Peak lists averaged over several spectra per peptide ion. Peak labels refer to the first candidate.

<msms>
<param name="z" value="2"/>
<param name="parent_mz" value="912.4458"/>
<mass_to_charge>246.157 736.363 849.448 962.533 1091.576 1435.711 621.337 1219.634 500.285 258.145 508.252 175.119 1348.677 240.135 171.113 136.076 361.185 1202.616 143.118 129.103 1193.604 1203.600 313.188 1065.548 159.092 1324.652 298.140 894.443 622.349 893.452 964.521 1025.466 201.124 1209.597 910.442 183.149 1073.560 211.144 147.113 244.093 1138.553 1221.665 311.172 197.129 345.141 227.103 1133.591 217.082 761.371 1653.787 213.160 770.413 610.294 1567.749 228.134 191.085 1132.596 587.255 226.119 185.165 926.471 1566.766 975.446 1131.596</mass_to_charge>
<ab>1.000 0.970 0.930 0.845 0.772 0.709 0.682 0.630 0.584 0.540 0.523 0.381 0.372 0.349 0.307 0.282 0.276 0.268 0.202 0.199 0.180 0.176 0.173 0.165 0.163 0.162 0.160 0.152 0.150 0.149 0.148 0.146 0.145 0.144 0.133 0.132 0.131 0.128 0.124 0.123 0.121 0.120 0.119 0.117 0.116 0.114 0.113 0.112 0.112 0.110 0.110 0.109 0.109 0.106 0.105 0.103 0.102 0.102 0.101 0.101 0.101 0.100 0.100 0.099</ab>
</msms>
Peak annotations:
175.119,y_1+
246.157,y_2+
361.185,y_3+
508.252,y_4+
621.337,y_5+
736.363,y_6+
849.448,y_7+
962.533,y_8+
1091.576,y_9+
1219.634,y_10+
1348.677,y_11+
1435.711,y_12+
1653.787,y_14+
171.113,b_2+
258.145,b_3+
975.446,b_9+
1073.560,y_9-H2O+
1202.616,y_10-NH3+
240.135,b_3-H2O+
587.255,b_6-H2O+
143.118,a_2+
217.082,internal SE
345.141,internal SEQ
622.349,y_5+ isotope
1203.600,y_10-NH3+ isotope
Suggested sequence: VASMSEQELLDIFDAR, very high
Modified residues: none; Elemental formula: C78H126N20O28S; Backbone bonds with an ion: 14 of 15; Protein match: HTH-type transcriptional repressor GlaR (glaR, P37338); Residues: 66-81; Stretches of unproven order: V1-A2

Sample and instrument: Species: Escherichia coli. These are HCD spectra.